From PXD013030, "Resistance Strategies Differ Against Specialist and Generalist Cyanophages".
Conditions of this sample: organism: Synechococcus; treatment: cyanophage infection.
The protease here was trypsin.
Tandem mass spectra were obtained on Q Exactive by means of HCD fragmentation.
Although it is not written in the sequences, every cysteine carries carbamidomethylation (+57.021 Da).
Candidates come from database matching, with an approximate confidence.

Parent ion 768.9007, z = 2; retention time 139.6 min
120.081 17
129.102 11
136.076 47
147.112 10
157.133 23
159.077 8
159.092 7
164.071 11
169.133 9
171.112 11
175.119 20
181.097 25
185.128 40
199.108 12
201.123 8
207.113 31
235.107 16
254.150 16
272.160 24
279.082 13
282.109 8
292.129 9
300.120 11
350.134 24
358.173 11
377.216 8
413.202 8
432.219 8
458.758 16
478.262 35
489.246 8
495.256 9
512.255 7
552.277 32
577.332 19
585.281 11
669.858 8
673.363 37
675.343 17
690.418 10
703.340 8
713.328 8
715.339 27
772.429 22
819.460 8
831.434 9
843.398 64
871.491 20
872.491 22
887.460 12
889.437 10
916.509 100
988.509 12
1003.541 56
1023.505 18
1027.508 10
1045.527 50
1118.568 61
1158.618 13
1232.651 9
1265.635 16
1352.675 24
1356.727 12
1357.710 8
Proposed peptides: {"LASFDSPELVTTTR": "high"}
Backbone bonds with an ion: 11 of 13; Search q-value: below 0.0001; Measured neutral mass: 1535.787 Da
Marked peaks:
120.081 17 Imm-F
129.102 11 unknown
136.076 47 unknown
147.112 10 unknown
157.133 23 a2
159.077 8 unknown
159.092 7 unknown
164.071 11 unknown
169.133 9 unknown
171.112 11 unknown
175.119 20 y1
181.097 25 unknown
185.128 40 b2
199.108 12 unknown
201.123 8 unknown
207.113 31 unknown
235.107 16 unknown
254.150 16 b3-H2O
272.160 24 b3
279.082 13 unknown
282.109 8 int. DSP-H2O
292.129 9 unknown
300.120 11 int. DSP
350.134 24 int. SFD
358.173 11 unknown
377.216 8 y3
413.202 8 unknown
432.219 8 unknown
458.758 16 y8++
478.262 35 y4
489.246 8 unknown
495.256 9 unknown
512.255 7 unknown
552.277 32 unknown
577.332 19 y5
585.281 11 unknown
669.858 8 unknown
673.363 37 unknown
675.343 17 unknown
690.418 10 y6
703.340 8 unknown
713.328 8 unknown
715.339 27 unknown
772.429 22 unknown
819.460 8 y7
831.434 9 unknown
843.398 64 unknown
871.491 20 unknown
872.491 22 unknown
887.460 12 unknown
889.437 10 unknown
916.509 100 y8
988.509 12 unknown
1003.541 56 y9
1023.505 18 unknown
1027.508 10 unknown
1045.527 50 unknown
1118.568 61 y10
1158.618 13 unknown
1232.651 9 unknown
1265.635 16 y11
1352.675 24 y12
1356.727 12 unknown
1357.710 8 unknown